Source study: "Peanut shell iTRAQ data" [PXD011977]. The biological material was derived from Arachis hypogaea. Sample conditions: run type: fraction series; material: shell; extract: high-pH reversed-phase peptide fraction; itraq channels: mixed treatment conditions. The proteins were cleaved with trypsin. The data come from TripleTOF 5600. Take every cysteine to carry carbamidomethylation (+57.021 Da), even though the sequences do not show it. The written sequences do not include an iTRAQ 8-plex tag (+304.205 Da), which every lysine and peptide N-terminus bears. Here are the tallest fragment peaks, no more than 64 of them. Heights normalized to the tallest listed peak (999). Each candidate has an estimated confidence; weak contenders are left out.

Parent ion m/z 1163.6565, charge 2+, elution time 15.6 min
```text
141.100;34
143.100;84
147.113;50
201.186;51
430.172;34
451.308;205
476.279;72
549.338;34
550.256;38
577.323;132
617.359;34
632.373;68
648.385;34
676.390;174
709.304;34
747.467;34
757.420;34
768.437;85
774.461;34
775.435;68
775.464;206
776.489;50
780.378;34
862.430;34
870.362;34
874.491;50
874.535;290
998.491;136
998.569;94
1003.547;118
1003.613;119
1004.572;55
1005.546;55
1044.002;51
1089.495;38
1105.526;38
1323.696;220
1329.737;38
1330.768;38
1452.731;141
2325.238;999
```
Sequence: GNTVVVEPIDTESTEK (very likely, 90%)
PTMs: only the fixed ones; Elemental formula: C86[13C]14H168N24[15N]2O36; Precursor mass error: +19.7 ppm; Bonds covered: 7 of 15; Neutral mass: 2325.298 Da
Ion assignments: 476.279 (b2), 549.338 (a3), 577.323 (b3), 676.390 (b4), 747.467 (a5), 768.437 (y4), 775.464 (b5), 874.535 (b6), 1323.696 (y9), 1452.731 (y10)